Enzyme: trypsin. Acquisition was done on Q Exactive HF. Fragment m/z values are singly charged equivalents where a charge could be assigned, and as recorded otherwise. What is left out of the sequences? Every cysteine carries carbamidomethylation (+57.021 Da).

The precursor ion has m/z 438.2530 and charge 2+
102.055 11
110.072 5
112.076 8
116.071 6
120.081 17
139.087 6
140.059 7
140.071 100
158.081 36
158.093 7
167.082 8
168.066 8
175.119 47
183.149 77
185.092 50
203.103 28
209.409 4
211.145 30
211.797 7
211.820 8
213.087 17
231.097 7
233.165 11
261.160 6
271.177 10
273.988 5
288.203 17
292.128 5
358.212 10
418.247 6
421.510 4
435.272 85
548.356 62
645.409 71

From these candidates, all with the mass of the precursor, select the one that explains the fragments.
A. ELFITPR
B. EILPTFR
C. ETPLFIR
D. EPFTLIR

C. Per candidate, the matched b and y ions number 1 for A, 1 for B, 6 for C and 2 for D.

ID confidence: very high
Peak labels:
102.055	a1
120.081	immonium F
158.093	y1-NH3
175.119	y1
183.149	internal PL-CO
203.103	a2
211.145	internal PL
213.087	b2-H2O
231.097	b2
233.165	internal LF-CO
261.160	internal LF
271.177	y2-NH3
288.203	y2
358.212	internal PLF
418.247	y3-NH3
435.272	y3
548.356	y4
645.409	y5